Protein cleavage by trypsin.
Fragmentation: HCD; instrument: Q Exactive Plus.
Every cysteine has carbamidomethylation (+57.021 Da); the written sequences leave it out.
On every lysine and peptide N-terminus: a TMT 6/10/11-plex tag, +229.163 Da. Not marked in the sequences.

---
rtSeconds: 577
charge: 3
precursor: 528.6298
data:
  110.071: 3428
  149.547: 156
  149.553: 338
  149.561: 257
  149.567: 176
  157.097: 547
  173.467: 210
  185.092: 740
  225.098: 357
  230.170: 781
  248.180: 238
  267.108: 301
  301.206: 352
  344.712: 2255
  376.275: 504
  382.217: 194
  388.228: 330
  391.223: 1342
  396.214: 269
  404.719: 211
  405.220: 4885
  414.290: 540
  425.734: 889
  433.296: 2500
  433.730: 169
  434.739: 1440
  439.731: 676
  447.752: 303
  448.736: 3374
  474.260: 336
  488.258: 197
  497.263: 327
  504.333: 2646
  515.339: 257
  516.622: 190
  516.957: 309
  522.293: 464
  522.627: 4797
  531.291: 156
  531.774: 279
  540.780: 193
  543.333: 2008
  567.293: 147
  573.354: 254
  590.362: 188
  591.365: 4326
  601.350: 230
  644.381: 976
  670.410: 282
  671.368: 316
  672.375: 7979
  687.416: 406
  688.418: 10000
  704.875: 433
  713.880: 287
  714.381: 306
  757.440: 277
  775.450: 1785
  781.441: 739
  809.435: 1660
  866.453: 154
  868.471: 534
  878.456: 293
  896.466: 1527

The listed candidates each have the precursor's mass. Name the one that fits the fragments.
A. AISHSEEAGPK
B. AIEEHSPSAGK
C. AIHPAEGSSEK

The answer is AIEEHSPSAGK, option B.

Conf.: 99%
Identified fragments:
immonium H	110.071
internal SP-CO	157.097
internal SP	185.092
internal HS	225.098
tag ion	230.170
internal EH	267.108
b1	301.206
y5²⁺	344.712
y1	376.275
y6²⁺	388.228
b5-H2O²⁺	396.214
b5²⁺	405.220
b2	414.290
y2	433.296
b6-H2O²⁺	439.731
y7-H2O²⁺	447.752
b6²⁺	448.736
b7-H2O²⁺	488.258
b7²⁺	497.263
y3	504.333
a3	515.339
p-H2O³⁺	522.627
b8-H2O²⁺	531.774
b8²⁺	540.780
b3	543.333
b9-H2O²⁺	567.293
y4-H2O	573.354
y4	591.365
a4	644.381
y5-H2O	670.410
b4	672.375
y5	688.418
y6-H2O	757.440
y6	775.450
a5	781.441
b5	809.435
a6	868.471
b6-H2O	878.456
b6	896.466